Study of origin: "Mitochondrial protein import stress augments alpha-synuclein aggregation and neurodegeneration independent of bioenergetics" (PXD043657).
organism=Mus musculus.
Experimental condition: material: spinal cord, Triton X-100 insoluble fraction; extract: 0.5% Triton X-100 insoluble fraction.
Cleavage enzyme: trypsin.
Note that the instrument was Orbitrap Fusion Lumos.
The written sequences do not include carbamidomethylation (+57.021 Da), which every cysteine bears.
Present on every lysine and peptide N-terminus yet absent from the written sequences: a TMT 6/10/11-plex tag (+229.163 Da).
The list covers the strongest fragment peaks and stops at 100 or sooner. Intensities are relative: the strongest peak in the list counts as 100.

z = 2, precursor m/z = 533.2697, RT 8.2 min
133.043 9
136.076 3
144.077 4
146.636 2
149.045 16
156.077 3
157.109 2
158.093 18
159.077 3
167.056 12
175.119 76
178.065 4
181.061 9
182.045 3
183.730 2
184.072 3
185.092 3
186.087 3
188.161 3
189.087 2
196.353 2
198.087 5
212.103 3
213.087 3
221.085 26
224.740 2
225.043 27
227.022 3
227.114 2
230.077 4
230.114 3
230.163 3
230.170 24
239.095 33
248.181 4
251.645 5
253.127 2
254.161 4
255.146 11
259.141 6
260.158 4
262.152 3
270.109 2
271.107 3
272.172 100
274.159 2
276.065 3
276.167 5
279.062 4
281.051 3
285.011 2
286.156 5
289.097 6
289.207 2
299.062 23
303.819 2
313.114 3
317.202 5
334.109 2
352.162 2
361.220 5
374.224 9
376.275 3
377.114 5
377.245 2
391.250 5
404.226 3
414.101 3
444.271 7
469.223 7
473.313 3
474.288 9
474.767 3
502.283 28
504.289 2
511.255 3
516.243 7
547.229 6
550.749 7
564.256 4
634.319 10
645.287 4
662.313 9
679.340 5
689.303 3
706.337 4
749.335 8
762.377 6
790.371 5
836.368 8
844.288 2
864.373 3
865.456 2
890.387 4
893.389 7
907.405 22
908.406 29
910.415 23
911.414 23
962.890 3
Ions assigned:
175.119 y1
276.167 y2
404.226 y3
564.256 y4
749.335 y6
317.202 b1
374.224 b2
502.283 b3
662.313 b4
790.371 b5
157.109 y1-18
158.093 y1-17
259.141 y2-17
547.229 y4-17
645.287 b4-17
289.207 a1
474.288 a3
634.319 a4
762.377 a5
133.043 immonium C(cam)
230.170 intact tag
Suggested sequence: SGQCQTR
Estimated probability: 0.99
Modifications: only the fixed ones | Elemental formula: C38[13C]4H73N14[15N]O15S | Calculated monoisotopic mass: 1064.5236 Da | Mass error: +1.2 ppm | Explained intensity: 30% | Protein: Agrin (Agrn, A2ASQ1) | Protein positions: 281-287 | Protein's organism: Mus musculus | Precursor neutral mass: 1064.525 Da | Order taken from the database: none